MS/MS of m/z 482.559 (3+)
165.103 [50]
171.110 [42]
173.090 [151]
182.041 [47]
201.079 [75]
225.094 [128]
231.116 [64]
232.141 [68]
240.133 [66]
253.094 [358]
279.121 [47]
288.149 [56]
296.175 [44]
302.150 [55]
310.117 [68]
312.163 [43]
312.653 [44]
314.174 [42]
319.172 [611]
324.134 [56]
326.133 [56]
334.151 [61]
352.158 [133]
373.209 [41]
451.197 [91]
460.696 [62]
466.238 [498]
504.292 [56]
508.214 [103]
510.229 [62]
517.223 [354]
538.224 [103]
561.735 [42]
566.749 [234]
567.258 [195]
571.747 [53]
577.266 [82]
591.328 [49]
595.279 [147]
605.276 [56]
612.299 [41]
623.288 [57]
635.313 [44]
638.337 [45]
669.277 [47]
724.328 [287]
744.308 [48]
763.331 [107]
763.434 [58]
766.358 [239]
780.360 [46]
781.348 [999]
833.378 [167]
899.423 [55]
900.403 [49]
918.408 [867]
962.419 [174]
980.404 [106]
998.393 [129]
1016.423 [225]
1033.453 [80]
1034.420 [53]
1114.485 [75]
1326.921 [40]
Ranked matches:
* EALVDHGEEFSGR [99%]
Modifications: none
Explained intensity: 69%
Bonds covered: 10 of 12
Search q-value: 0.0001
Protein match: Cytochrome P450 2C13, male-specific (Cyp2c13, P20814)
Protein's organism: Rattus norvegicus
Ions assigned:
a2: 173.09
y2: 232.14
DH internal: 253.09
y3-NH3: 302.15
DHG internal: 310.12
b3: 314.17
y3: 319.17
y8-NH3(2+): 451.20
y4: 466.24
y9-H2O(2+): 508.21
y9(2+): 517.22
y10(2+): 566.75
y5-H2O: 577.27
y5: 595.28
y11(2+): 623.29
y6: 724.33
y7-H2O: 763.33
y7: 781.35
b8-H2O: 833.38
y8-H2O: 900.40
y8: 918.41
b9-H2O: 962.42
y9-NH3: 1016.42
y9: 1033.45
y10-H2O: 1114.49

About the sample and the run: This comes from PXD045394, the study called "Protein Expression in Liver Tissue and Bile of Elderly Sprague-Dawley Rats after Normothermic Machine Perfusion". Species: Rattus norvegicus. Experimental condition: strain: Sprague-Dawley; material: liver tissue. The digesting enzyme was trypsin. Instrument used: impact II.